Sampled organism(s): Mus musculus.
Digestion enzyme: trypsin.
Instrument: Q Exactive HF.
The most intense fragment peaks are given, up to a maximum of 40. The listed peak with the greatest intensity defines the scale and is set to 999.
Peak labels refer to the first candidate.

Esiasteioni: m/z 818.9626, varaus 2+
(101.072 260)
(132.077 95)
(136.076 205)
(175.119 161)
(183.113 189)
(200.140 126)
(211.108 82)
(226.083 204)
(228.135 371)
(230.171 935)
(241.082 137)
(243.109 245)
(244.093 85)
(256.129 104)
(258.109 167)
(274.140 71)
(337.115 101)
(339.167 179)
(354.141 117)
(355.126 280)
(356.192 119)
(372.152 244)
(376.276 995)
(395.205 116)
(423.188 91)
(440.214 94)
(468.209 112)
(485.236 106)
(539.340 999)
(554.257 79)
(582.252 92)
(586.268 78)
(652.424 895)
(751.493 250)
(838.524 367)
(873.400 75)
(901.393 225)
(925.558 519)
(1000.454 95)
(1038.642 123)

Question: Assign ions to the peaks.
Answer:
m/z 376.28: y1
m/z 539.34: y2
m/z 652.42: y3
m/z 751.49: y4
m/z 838.52: y5
m/z 925.56: y6
m/z 1038.64: y7
m/z 228.14: b2
m/z 356.19: b3
m/z 485.24: b4
m/z 211.11: b2-NH3
m/z 339.17: b3-NH3
m/z 468.21: b4-NH3
m/z 582.25: b5-NH3
m/z 200.14: a2
m/z 226.08: internal-EN-H2O
m/z 243.11: internal-NQ
m/z 244.09: internal-EN
m/z 256.13: internal-SSV-H2O
m/z 258.11: internal-QE
m/z 274.14: internal-SSV
m/z 354.14: internal-NQE-H2O
m/z 372.15: internal-NQE
m/z 101.07: imm(Q)
m/z 136.08: imm(Y)
m/z 230.17: cleaved tag

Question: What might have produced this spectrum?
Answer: LNQENLSSVLYK[TMT6plex]
Est. probability: 0.99

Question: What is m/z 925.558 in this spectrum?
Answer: Identity of m/z 925.558: y6 - the last 6 residues (SSVLYK), charge 1+.

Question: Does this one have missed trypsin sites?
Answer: No missed cleavages.